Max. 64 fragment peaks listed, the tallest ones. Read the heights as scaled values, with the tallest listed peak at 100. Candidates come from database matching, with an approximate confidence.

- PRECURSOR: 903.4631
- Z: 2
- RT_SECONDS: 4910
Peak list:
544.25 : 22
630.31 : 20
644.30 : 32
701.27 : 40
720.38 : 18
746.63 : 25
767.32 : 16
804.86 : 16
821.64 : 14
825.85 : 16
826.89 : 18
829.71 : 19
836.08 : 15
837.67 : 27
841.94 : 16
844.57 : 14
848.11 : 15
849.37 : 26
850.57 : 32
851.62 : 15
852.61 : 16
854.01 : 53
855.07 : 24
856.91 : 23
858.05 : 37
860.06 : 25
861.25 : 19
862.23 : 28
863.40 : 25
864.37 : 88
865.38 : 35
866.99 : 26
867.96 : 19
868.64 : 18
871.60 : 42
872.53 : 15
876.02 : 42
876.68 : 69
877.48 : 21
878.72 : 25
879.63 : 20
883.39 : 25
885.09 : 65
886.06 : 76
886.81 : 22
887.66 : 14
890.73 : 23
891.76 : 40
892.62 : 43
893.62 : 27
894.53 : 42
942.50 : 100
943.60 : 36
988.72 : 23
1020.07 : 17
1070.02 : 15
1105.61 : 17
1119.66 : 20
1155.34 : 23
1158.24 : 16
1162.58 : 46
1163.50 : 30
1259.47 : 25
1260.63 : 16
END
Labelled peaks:
- 544.25: y5
- 942.50: y9
- 1105.61: y10 +Y
- 1162.58: y11 +G
- 720.38: y14++ +GGY
- 848.11: y17++ +VGV
- 644.30: b7
- 701.27: b8 +G
- 864.37: b9 +Y
- 894.53: prec-H2O++
- 865.38: b9 M+1
- 943.60: y9 M+1
Putative IDs:
1. (pyro)-QVGVGGYGYPAMVALNVK (confidence 90%)
Mods: cyclisation to pyroglutamate on the N-terminus
Monoisotopic mass: 1804.9182 Da
Precursor error: -3.6 ppm
Intensity explained: 27%

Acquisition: The protease used was trypsin. Precursor fragmentation: CID. Expect fragment mass errors of up to 0.5 m/z.